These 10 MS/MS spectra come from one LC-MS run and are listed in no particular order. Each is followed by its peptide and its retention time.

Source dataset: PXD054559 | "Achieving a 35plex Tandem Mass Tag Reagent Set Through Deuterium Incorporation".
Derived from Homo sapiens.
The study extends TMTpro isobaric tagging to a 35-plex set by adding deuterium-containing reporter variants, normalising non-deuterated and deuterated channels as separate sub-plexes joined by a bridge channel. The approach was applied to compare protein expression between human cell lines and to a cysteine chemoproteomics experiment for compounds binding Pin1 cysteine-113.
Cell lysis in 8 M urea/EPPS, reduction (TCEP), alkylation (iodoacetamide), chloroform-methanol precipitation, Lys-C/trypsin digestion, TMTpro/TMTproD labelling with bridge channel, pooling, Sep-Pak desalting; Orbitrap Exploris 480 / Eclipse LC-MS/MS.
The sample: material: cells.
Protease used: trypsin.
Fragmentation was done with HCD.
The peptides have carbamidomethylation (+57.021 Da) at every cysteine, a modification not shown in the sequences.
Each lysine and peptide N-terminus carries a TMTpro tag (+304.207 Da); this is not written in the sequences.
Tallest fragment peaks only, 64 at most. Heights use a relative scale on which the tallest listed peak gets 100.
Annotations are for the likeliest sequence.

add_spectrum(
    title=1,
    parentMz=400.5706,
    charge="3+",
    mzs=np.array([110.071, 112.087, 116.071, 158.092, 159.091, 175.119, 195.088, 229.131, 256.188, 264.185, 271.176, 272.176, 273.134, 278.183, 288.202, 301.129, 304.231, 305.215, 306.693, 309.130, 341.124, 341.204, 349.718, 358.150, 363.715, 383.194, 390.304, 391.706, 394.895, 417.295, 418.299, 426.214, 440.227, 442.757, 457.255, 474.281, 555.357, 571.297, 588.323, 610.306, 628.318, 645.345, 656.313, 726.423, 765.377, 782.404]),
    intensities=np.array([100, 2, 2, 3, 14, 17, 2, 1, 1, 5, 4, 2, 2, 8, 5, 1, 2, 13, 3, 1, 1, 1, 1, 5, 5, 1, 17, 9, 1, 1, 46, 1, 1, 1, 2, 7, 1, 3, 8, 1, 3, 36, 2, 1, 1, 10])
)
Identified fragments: {"imm. H": 110.071, "b(1)+": 418.299, "y(5)+": 645.345, "y(1)+": 175.119, "a(1)+": 390.304, "imm. W": 159.091, "whole tag": 305.215, "y(6)+": 782.404, "y(6)++": 391.706, "b(2)++": 278.183, "y(4)+": 588.323, "y(3)+": 474.281, "y(2)+": 288.202, "GNW internal": 358.150, "b(4)++": 363.715, "y(2)-NH3+": 271.176, "y(5)-NH3+": 628.318, "y(1)-NH3+": 158.092, "b(3)++": 306.693, "y(4)-NH3+": 571.297, "HG internal": 195.088, "imm. R-NH3": 112.087, "y(3)-NH3+": 457.255, "NW-CO internal": 273.134, "b(4)+": 726.423, "HGN internal": 309.130, "precursor-NH3+++": 394.895, "y(6)-NH3+": 765.377, "NW internal": 301.129, "y(3)-NH3++": 229.131, "y(6)-NH3++": 383.194, "b(2)+": 555.357}
Best hit: LHGNWIR (prob. 0.99)
Elution time: 27.4 minutes

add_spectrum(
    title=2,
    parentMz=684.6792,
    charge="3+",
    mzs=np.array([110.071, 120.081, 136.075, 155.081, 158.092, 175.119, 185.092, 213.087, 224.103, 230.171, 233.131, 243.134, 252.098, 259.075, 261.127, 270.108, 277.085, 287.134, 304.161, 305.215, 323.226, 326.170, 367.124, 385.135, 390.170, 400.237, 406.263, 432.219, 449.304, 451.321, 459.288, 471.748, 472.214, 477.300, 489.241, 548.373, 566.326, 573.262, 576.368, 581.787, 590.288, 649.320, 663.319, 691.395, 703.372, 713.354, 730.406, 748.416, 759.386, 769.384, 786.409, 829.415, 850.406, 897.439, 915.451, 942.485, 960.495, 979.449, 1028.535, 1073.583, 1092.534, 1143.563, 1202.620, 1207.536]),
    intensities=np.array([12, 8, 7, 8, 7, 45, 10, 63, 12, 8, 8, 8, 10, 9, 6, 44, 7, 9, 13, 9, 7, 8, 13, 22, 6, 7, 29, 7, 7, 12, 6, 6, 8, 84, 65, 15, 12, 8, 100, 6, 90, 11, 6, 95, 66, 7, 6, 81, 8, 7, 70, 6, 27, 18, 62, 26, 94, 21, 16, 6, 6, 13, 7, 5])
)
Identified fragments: {"b(3)+": 576.368, "b(4)+": 691.395, "b(7)+": 960.495, "y(5)+": 590.288, "b(2)+": 477.300, "b(5)+": 748.416, "y(7)-CH4SO+": 786.409, "y(6)+": 703.372, "y(4)+": 489.241, "PD internal": 213.087, "y(8)-CH4SO+": 915.451, "y(1)+": 175.119, "DGP internal": 270.108, "b(1)+": 406.263, "y(7)+": 850.406, "b(7)-H2O+": 942.485, "DGPD internal": 385.135, "y(8)+": 979.449, "y(9)-CH4SO+": 1028.535, "a(3)+": 548.373, "y(10)-CH4SO+": 1143.563, "y(2)+": 304.161, "PD-CO internal": 185.092, "y(2)-NH3+": 287.134, "EM(ox)-H2O internal": 259.075, "whole tag": 305.215, "y(4)-NH3+": 472.214, "y(5)-NH3+": 573.262, "PDL internal": 326.170, "GP internal": 155.081, "LE internal": 243.134, "M(ox)L-CO internal": 233.131, "b(9)+": 1202.620, "y(1)-NH3+": 158.092, "EM(ox) internal": 277.085, "y(3)+": 432.219, "a(2)+": 449.304, "b(2)-H2O+": 459.288, "M(ox)L internal": 261.127, "LEM(ox) internal": 390.170, "b(8)+": 1073.583, "b(5)-H2O+": 730.406, "y(9)+": 1092.534}
Best hit: TAVDGPDLEM(ox)LTGQER (prob. 0.99)
Elution time: 52.6 minutes

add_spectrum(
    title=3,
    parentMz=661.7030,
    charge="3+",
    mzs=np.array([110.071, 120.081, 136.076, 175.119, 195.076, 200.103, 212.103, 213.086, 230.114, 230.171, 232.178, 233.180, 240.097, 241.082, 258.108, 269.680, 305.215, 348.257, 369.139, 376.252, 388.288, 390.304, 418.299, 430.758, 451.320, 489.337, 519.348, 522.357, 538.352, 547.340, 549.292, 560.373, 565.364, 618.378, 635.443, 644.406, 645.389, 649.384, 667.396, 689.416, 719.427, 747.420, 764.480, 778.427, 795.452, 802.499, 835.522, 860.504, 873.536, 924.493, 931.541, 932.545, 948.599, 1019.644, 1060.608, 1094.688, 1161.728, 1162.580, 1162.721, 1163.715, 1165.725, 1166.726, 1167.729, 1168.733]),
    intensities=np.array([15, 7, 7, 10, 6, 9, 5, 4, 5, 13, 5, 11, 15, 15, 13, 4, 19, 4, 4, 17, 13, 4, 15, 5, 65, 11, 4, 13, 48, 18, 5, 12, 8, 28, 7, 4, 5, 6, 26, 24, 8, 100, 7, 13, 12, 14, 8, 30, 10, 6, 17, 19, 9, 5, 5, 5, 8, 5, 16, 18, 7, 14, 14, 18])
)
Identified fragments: {"b(4)+": 747.420, "y(1)+": 451.320, "y(2)+": 538.352, "b(5)+": 860.504, "b(3)+": 618.378, "y(3)+": 667.396, "whole tag": 305.215, "b(6)+ M+1": 932.545, "b(2)+": 547.340, "b(6)+": 931.541, "b(1)+": 418.299, "QE-H2O internal": 240.097, "y(4)-NH3+": 778.427, "QE internal": 258.108, "y(4)+": 795.452, "AQ internal": 200.103, "a(4)+": 719.427, "y(3)-H2O+": 649.384, "y(5)+": 924.493, "QE-CO internal": 230.114, "a(2)+": 519.348, "a(1)+": 390.304, "y(2)++": 269.680}
Best hit: LEAELAQEQESK (prob. 0.99)
Elution time: 47.2 minutes

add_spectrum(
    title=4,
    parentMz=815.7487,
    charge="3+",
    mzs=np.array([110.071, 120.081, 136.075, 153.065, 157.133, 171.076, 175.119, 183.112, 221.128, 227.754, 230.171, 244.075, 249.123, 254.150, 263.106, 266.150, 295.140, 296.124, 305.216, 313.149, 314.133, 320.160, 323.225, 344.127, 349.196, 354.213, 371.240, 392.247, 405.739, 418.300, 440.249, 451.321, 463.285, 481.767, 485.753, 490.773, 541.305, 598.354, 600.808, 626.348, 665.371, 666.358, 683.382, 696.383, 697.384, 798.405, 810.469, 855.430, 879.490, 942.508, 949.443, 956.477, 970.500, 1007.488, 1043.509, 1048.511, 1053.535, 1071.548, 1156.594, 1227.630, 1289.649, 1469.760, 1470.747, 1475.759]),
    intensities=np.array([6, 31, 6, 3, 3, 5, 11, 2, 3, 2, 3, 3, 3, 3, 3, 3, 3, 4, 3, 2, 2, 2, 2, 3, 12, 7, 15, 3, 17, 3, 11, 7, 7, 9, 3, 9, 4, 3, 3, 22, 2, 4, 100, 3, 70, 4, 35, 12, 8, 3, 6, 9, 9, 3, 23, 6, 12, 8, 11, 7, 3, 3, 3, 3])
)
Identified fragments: {"y(6)+": 683.382, "b(4)+": 697.384, "b(5)+": 810.469, "imm. F": 120.081, "y(10)+": 1043.509, "b(3)+": 626.348, "y(3)+": 371.240, "y(8)+": 855.430, "b(7)-H2O+": 1053.535, "y(1)+": 175.119, "y(11)+": 1156.594, "y(9)+": 956.477, "b(6)+": 970.500, "b(7)+": 1071.548, "b(2)+": 463.285, "y(3)-NH3+": 354.213, "y(12)+": 1227.630, "imm. Y": 136.075, "y(6)-NH3+": 666.358, "y(7)+": 798.405, "TF-CO internal": 221.128, "TF internal": 249.123, "PSQ-H2O internal": 295.140, "whole tag": 305.216, "y(14)+": 1475.759, "b(1)+": 392.247, "a(6)+": 942.508, "b(9)+": 1289.649, "a(3)+": 598.354, "PSQ internal": 313.149, "y(6)-H2O+": 665.371, "TFA internal": 320.160}
Best hit: SAYALCTFALSTGDPSQPVR (prob. 0.99)
Elution time: 71.9 minutes

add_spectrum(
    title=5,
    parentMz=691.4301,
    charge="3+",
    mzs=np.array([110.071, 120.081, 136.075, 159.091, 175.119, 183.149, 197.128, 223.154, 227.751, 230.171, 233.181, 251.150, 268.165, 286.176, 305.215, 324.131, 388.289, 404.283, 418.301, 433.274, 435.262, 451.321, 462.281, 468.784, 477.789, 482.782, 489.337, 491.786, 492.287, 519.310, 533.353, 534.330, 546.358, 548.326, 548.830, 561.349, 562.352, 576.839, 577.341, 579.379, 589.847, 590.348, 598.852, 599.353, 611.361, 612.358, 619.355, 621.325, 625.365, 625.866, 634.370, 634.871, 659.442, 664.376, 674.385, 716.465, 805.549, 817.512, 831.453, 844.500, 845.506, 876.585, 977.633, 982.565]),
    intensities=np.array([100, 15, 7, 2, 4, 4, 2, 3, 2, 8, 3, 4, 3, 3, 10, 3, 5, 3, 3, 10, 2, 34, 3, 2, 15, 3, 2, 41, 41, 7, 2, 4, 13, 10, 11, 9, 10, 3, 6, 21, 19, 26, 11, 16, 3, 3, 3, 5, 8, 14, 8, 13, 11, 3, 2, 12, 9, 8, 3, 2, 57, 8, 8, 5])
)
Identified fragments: {"imm. H": 110.071, "b(5)+": 845.506, "b(6)++ M+1": 492.287, "b(6)++": 491.786, "y(1)+": 451.321, "b(8)-H2O++ M+1": 590.348, "y(2)+": 579.379, "b(8)-H2O++": 589.847, "b(2)+": 546.358, "b(4)+": 716.465, "b(3)+": 659.442, "b(7)++ M+1": 548.830, "b(8)++": 598.852, "y(2)-NH3+": 562.352, "b(7)++": 548.326, "whole tag": 305.215, "b(1)+": 433.274, "y(4)+": 805.549, "y(6)+": 977.633, "b(9)-H2O++": 625.365, "y(5)+": 876.585, "b(9)++": 634.370, "a(5)+": 817.512, "b(6)+": 982.565, "HL internal": 251.150, "HL-CO internal": 223.154, "b(6)-H2O++": 482.782, "LTA internal": 286.176, "GEH internal": 324.131, "LTA-H2O internal": 268.165}
Best hit: QLLGEHLTAILQK (prob. 0.99)
Elution time: 79.1 minutes

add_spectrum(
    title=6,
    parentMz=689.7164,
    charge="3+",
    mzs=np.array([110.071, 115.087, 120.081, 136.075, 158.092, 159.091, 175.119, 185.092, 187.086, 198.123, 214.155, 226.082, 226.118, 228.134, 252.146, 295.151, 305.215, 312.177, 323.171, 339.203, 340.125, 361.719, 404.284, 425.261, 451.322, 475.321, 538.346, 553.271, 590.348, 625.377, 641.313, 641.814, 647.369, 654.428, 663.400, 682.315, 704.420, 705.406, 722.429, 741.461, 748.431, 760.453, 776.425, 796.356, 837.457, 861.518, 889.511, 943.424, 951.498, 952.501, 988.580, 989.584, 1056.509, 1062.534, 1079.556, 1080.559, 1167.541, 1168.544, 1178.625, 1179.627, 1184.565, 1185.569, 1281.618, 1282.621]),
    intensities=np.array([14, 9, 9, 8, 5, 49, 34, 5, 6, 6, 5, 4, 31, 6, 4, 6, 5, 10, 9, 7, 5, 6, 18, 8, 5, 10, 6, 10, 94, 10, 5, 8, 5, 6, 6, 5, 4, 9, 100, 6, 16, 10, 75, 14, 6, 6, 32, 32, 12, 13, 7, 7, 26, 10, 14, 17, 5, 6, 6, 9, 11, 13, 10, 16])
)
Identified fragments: {"y(6)+": 722.429, "b(3)+": 590.348, "b(4)+": 776.425, "imm. W": 159.091, "y(1)+": 175.119, "b(5)+": 889.511, "b(1)+": 404.284, "y(9)+ M+1": 1080.559, "a(4)+": 748.431, "imm. H": 110.071, "y(9)+": 1079.556, "y(8)+ M+1": 952.501, "y(8)+": 951.498, "y(2)+": 312.177, "y(9)-NH3+": 1062.534, "b(2)+": 475.321, "y(5)+": 625.377, "y(6)-NH3+": 705.406, "y(3)+": 425.261, "b(6)+ M+1": 989.584, "b(6)+": 988.580, "y(2)-NH3+": 295.151, "VQ internal": 228.134, "y(10)+": 1178.625, "y(6)++": 361.719, "y(7)+": 837.457, "a(5)+": 861.518, "y(4)+": 538.346, "whole tag": 305.215, "PS internal": 185.092, "y(1)-NH3+": 158.092, "y(6)-H2O+": 704.420}
Best hit: VADWLVQNDPSLLHR (prob. 0.99)
Elution time: 78.1 minutes

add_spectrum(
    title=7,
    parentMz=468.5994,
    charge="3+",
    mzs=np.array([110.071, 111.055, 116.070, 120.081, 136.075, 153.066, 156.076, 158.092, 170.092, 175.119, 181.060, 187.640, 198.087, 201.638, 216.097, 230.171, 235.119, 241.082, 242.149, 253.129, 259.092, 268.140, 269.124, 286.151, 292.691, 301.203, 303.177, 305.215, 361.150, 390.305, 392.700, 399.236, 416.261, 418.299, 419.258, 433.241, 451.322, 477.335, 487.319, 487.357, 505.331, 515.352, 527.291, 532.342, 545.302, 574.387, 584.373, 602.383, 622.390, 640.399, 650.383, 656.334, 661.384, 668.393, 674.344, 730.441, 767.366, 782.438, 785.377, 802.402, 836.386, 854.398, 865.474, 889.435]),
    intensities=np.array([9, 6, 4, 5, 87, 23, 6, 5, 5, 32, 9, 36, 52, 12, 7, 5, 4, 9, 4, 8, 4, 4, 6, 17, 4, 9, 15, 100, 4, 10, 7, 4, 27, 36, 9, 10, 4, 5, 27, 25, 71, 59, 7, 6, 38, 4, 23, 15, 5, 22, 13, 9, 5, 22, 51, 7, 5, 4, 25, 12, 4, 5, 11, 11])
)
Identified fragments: {"whole tag": 305.215, "b(2)+": 515.352, "y(5)+": 674.344, "y(4)+": 545.302, "y(1)+": 175.119, "y(3)+": 416.261, "a(2)+": 487.357, "y(6)-NH3+": 785.377, "b(3)-H2O+": 584.373, "y(2)-NH3+": 286.151, "b(3)+": 602.383, "y(2)+": 303.177, "y(6)+": 802.402, "y(7)+": 889.435, "y(5)-H2O+": 656.334, "b(4)+": 730.441, "y(4)-H2O+": 527.291, "y(6)-H2O++": 392.700, "y(1)-NH3+": 158.092, "y(3)-NH3+": 399.236, "y(6)+++": 268.140, "a(3)+": 574.387}
Best hit: PLSQEELQR (prob. 0.90)
Elution time: 27.0 minutes

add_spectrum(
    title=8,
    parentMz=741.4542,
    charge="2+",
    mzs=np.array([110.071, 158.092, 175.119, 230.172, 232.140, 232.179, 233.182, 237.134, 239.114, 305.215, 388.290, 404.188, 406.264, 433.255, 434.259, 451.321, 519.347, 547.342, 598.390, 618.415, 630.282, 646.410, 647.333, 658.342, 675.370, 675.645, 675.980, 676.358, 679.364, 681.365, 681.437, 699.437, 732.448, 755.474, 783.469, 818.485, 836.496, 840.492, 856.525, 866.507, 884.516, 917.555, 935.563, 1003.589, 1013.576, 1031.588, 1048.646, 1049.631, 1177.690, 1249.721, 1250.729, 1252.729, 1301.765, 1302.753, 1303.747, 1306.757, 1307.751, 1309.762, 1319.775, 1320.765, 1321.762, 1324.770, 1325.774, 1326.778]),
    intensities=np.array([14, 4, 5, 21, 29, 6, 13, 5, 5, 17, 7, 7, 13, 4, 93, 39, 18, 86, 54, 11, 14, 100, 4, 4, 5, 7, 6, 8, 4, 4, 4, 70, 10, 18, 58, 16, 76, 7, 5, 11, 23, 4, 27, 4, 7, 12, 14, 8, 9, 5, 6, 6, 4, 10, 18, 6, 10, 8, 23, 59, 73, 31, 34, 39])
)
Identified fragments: {"b(3)+": 646.410, "b(1)+": 434.259, "b(2)+": 547.342, "y(4)+": 836.496, "y(3)+": 699.437, "b(4)+": 783.469, "y(2)+": 598.390, "y(1)+": 451.321, "y(5)+": 935.563, "b(5)+": 884.516, "a(4)+": 755.474, "a(2)+": 519.347, "whole tag": 305.215, "y(4)-H2O+": 818.485, "imm. H": 110.071, "y(6)+": 1048.646, "a(1)+": 406.264, "b(6)+": 1031.588, "b(5)-H2O+": 866.507, "a(3)+": 618.415, "precursor-H2O++": 732.448, "b(6)-H2O+": 1013.576, "a(5)+": 856.525, "VH internal": 237.134, "HT internal": 239.114, "a(6)+": 1003.589, "y(5)-H2O+": 917.555}
Best hit: EIVHTFK (prob. 0.99)
Elution time: 35.6 minutes

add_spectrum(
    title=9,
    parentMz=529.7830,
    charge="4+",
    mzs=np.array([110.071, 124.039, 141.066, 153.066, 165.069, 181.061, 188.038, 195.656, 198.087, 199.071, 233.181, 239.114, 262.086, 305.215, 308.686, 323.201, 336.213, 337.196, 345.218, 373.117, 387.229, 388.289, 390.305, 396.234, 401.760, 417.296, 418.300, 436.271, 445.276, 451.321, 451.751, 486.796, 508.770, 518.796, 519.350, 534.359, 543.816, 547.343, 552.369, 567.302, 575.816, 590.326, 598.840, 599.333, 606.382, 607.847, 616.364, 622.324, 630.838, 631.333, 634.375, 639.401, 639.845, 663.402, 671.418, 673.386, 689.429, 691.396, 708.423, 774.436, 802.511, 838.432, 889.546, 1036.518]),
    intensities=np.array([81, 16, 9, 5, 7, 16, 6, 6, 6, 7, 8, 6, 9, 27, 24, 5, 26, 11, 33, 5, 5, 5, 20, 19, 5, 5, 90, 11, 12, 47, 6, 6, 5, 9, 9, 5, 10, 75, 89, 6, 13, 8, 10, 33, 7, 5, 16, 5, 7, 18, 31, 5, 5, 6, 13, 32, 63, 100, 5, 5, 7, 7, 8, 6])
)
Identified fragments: {"b(4)+": 691.396, "b(1)+": 418.300, "y(2)+": 552.369, "imm. H": 110.071, "b(2)+": 547.343, "y(3)+": 689.429, "y(1)+": 451.321, "y(3)++": 345.218, "b(4)-H2O+": 673.386, "b(3)+": 634.375, "whole tag": 305.215, "y(3)-H2O++": 336.213, "a(1)+": 390.305, "y(8)-NH3++": 631.333, "b(3)-H2O+": 616.364, "y(3)-H2O+": 671.418, "y(7)++": 575.816, "y(5)++": 445.276, "y(5)-H2O++": 436.271, "y(7)-CH4SO++": 543.816, "a(2)+": 519.350, "y(6)++": 518.796, "NM(ox) internal": 262.086, "y(5)+": 889.546, "b(5)+": 838.432, "y(4)+": 802.511, "a(3)+": 606.382, "y(8)-H2O++": 630.838, "y(7)-NH3++": 567.302, "y(6)-CH4SO++": 486.796, "a(4)+": 663.402, "HT internal": 239.114, "y(8)-CH4SO++": 607.847, "y(8)++": 639.845, "y(2)-H2O+": 534.359, "b(5)-CH4SO+": 774.436, "y(4)++": 401.760}
Best hit: LESGM(ox)QNM(ox)SIHTK (prob. 0.99)
Elution time: 20.1 minutes

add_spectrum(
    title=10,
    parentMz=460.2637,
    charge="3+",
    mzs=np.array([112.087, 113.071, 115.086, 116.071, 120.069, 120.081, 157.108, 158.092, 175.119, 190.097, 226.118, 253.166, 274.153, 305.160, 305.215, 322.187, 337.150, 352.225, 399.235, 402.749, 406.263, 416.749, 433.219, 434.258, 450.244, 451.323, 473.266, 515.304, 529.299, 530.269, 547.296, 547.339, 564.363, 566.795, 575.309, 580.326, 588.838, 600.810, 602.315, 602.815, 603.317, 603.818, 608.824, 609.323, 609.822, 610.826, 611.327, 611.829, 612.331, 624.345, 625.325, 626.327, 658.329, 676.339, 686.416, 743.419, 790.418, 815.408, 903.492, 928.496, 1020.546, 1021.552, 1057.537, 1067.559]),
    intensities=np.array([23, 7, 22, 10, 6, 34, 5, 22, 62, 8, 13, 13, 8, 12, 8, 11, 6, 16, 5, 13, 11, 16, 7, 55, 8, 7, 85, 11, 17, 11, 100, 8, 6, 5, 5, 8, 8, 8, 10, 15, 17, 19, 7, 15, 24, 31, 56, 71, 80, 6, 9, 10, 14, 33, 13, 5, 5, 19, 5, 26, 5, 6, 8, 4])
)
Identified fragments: {"y(4)+": 547.296, "y(7)++": 473.266, "y(1)+": 175.119, "b(1)+": 434.258, "imm. F": 120.081, "y(5)+": 676.339, "y(7)-NH3+": 928.496, "imm. R-NH3": 112.087, "y(1)-NH3+": 158.092, "y(6)-NH3+": 815.408, "b(6)++": 529.299, "b(4)++": 416.749, "b(3)++": 352.225, "y(5)-H2O+": 658.329, "y(5)+++": 226.118, "b(3)-NH3+": 686.416, "y(2)-NH3+": 305.160, "a(1)+": 406.263, "y(4)-NH3+": 530.269, "y(2)+": 322.187, "b(2)+": 547.339, "whole tag": 305.215, "y(4)++": 274.153, "y(3)+": 450.244, "y(3)-NH3+": 433.219, "LRE internal": 399.235, "y(1)-H2O+": 157.108}
Best hit: ELREPQFR (prob. 0.99)
Elution time: 23.9 minutes